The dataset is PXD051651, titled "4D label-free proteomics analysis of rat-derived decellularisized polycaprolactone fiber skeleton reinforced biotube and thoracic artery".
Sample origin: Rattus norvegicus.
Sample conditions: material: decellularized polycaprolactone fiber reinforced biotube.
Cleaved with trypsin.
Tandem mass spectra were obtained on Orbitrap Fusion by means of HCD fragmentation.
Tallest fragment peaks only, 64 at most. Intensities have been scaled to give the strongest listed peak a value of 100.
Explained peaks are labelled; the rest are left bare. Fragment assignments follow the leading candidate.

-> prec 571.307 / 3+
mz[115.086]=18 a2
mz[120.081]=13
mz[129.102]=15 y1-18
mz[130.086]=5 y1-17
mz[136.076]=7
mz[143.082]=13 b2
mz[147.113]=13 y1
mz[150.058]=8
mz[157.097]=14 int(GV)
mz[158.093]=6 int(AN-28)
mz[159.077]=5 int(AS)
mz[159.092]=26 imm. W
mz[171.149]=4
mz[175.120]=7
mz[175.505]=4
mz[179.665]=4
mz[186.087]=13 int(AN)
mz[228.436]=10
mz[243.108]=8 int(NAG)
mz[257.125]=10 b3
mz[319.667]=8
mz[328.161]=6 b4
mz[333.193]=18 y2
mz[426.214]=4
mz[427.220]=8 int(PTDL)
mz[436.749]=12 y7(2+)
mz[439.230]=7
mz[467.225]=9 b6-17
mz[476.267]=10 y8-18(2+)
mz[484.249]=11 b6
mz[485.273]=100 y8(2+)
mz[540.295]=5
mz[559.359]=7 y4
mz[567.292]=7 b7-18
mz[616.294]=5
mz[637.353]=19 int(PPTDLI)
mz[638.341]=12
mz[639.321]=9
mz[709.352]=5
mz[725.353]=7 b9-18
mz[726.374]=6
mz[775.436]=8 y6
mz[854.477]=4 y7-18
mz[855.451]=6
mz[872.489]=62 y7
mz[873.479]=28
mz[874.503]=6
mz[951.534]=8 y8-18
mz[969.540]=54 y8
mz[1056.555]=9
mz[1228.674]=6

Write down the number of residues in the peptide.
The peptide has 17 residues.

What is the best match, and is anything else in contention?
AANAGVTASPPTDLIWK
Confidence in the match: 99%

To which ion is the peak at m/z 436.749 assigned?
The ion y7(2+) gives the peak at m/z 436.749; it corresponds to the last 7 residues (PTDLIWK), charge 2+.

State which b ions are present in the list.
b2, b3, b4 and b6.

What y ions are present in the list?
y1, y2, y4, y6, y7 and y8.

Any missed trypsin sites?
Missed cleavages: none.